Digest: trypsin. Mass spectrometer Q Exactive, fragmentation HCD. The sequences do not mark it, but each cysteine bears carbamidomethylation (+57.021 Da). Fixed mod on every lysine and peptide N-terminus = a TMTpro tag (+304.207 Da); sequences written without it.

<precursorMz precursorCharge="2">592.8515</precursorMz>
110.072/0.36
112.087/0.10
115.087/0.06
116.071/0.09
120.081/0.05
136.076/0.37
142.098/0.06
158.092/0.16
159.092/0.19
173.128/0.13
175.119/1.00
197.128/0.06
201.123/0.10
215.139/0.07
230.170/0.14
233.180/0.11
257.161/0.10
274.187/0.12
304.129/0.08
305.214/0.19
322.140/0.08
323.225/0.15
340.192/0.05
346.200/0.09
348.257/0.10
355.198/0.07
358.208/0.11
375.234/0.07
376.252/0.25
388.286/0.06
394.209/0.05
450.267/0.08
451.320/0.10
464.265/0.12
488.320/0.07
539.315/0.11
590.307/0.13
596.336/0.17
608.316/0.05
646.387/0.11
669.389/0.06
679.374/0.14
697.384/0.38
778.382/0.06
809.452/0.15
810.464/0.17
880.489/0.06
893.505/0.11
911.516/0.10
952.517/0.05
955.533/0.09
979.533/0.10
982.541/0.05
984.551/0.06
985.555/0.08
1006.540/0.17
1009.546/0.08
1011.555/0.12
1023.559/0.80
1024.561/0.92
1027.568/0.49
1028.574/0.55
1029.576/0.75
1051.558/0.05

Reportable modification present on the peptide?
Modifications to report: none.

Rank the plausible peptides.
AYGTLTVR - confident, 99%

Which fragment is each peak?
immonium R-NH3 (112.087), immonium Y (136.076), y1-NH3+ (158.092), y1+ (175.119), y2-NH3+ (257.161), y2+ (274.187), internal YGT-H2O (304.129), tag ion (305.214), internal YGT (322.140), a1+ (348.257), y3-NH3+ (358.208), y3+ (375.234), b1+ (376.252), y4+ (488.320), b2+ (539.315), b3+ (596.336), y6+ (646.387), a4+ (669.389), b4-H2O+ (679.374), b4+ (697.384), y7+ (809.452), b5+ (810.464), b6-H2O+ (893.505), b6+ (911.516)

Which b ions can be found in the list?
b1, b2, b3, b4, b5 and b6.